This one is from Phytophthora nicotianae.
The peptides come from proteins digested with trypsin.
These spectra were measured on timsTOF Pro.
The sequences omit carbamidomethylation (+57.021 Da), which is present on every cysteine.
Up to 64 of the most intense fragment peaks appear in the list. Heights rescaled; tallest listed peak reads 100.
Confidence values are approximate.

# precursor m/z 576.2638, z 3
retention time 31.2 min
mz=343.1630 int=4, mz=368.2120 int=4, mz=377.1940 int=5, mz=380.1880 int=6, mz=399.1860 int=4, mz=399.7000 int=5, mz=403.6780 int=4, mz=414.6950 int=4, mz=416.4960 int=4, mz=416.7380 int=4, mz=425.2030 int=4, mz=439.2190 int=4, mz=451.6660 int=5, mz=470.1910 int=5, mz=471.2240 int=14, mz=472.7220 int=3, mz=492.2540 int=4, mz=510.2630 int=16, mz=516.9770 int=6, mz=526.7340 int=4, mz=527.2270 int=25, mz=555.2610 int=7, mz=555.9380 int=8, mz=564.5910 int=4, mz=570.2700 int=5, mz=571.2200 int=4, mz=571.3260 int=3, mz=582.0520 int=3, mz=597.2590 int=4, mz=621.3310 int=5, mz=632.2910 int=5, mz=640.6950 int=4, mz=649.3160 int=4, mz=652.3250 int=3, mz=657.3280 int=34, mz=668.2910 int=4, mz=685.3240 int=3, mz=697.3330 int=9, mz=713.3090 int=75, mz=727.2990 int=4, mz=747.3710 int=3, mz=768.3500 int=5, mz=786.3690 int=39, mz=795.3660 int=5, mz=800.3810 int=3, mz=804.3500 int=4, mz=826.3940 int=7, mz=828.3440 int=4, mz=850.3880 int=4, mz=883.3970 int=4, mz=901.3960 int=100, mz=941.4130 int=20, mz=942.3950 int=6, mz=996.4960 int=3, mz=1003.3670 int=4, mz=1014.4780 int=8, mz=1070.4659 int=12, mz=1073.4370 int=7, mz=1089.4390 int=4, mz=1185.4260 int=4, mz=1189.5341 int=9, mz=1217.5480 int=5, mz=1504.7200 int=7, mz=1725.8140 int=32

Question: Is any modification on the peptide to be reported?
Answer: Yes, report oxidation on M1.

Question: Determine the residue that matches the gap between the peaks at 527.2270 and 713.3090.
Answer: Gap of 186.0820 observed, consistent with residue mass 186.0793 for tryptophan (W).

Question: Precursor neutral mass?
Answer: Take the m/z, subtract 1.00728, multiply what remains by 3, and you get 1725.770 Da.

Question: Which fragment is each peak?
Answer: 510.2630 y4; 657.3280 y5 +F; 786.3690 y6 +E; 901.3960 y7 +D; 1014.4780 y8 +I; 527.2270 b4; 713.3090 b5 +W; 826.3940 b6 +I; 941.4130 b7 +D; 1070.4659 b8 +E; 1217.5480 b9 +F; 492.2540 y4-H2O; 768.3500 y6-H2O; 883.3970 y7-H2O; 526.7340 b8-H2O++; 1189.5341 a9; 570.2700 precursor-H2O+++

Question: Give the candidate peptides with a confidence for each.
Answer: {"M(ox)IHEWIDEFEAYK": "99%"}